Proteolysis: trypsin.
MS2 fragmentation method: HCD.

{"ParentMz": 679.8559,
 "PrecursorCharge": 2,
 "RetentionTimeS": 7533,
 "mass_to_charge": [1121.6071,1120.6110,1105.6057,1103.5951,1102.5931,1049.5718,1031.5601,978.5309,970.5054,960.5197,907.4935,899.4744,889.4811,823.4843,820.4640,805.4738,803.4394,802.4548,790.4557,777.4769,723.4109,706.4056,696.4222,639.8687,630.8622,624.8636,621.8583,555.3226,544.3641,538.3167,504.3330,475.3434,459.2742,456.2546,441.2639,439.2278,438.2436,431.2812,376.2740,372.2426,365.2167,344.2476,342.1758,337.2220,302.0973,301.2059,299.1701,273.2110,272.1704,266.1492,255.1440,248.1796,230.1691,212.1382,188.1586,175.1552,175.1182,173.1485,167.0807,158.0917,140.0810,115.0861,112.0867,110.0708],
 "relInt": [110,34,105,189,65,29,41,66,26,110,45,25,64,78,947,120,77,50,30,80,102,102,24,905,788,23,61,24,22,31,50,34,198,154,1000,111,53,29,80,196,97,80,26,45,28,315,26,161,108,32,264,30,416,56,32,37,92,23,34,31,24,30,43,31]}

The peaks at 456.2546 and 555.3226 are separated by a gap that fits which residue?
The spacing comes out at 99.0680. That corresponds to valine (V), residue mass 99.0684.

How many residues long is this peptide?
11 residues in total.

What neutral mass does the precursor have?
In daltons, 1357.697, from (m/z − 1.00728) × 2.

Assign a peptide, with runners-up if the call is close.
[+229.1629]-AAS[+79.9663]PPAVPSPR (near certain)

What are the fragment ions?
b3-H3PO4 441.2639, y8 820.4640, precursor-H3PO4++ 630.8622, intact tag 230.1691, b1 301.2059, y2-NH3 255.1440, b2 372.2426, a1 273.2110, y4 456.2546, b7-H3PO4 805.4738, y4-NH3 439.2278, y10-H3PO4 960.5197, y2 272.1704, y7 723.4109, b6-H3PO4 706.4056, int PPAV 365.2167, y1 175.1182, a2 344.2476, y8-NH3 803.4394, y9-H3PO4 889.4811, y4-H2O 438.2436, y8-H2O 802.4548, imm(R-NH3) 112.0867, int PPA 266.1492, y1-NH3 158.0917, b4-H3PO4 538.3167, y3-NH3 342.1758, y5 555.3226

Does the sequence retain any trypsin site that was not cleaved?
None.

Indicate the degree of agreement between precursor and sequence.
The expected m/z is 679.8552, making the error +1.1 ppm.

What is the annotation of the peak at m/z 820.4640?
You are looking at y8 at m/z 820.4640, which corresponds to the last 8 residues (PPAVPSPR), charge 1+.

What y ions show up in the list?
y1, y2, y4, y5, y7 and y8.